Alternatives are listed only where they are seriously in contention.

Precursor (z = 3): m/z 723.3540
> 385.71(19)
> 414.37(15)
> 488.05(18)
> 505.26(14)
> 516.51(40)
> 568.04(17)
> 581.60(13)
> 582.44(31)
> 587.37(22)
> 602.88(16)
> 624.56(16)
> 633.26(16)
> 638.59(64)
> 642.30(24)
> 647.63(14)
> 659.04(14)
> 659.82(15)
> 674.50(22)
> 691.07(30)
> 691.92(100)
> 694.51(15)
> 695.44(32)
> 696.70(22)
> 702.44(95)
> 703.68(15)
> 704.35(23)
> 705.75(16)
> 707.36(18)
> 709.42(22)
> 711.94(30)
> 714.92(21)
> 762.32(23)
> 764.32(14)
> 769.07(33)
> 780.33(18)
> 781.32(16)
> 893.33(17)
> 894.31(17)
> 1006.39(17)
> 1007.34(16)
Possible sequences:
* (+229.16)-FQHQGFGMLLM(+15.99)EEAER (0.99)
Mods: a TMT 6/10/11-plex tag on the N-terminus and oxidation on M11
Mass error: +0.4 ppm
Matched intensity: 31%
Backbone bonds with an ion: 9 of 15
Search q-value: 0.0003
Organism: Homo sapiens
Measured neutral mass: 2167.040 Da
Peaks accounted for:
> 385.71(19) <b4^2>
> 414.37(15) <b5^2>
> 488.05(18) <b6^2 or b2-17>
> 505.26(14) <b2>
> 516.51(40) <b7^2>
> 568.04(17) <?>
> 581.60(13) <b8^2>
> 582.44(31) <?>
> 587.37(22) <?>
> 602.88(16) <?>
> 624.56(16) <?>
> 633.26(16) <y5>
> 638.59(64) <b9^2>
> 642.30(24) <b3>
> 647.63(14) <?>
> 659.04(14) <?>
> 659.82(15) <?>
> 674.50(22) <?>
> 691.07(30) <?>
> 691.92(100) <?>
> 694.51(15) <?>
> 695.44(32) <?>
> 696.70(22) <?>
> 702.44(95) <?>
> 703.68(15) <?>
> 704.35(23) <?>
> 705.75(16) <?>
> 707.36(18) <?>
> 709.42(22) <?>
> 711.94(30) <?>
> 714.92(21) <?>
> 762.32(23) <y6-18>
> 764.32(14) <y13^2>
> 769.07(33) <?>
> 780.33(18) <y6>
> 781.32(16) <?>
> 893.33(17) <y7>
> 894.31(17) <?>
> 1006.39(17) <y8>
> 1007.34(16) <?>

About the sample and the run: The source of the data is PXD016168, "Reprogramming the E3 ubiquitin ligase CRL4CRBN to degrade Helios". Organism(s): Homo sapiens. The sample: run type: fraction series; strain: Jurkat; material: cells; health: T-cell acute lymphoblastic leukemia cell line; time: 4 hours; tmt channels: vehicle (DMSO) x3, ALV1 1 µM, ALV2 1 µM; fraction: 5. Proteins were cut into peptides with trypsin. Instrument used: Orbitrap Fusion Lumos. Fragmentation used: CID. Expect fragment mass errors of up to 0.5 m/z.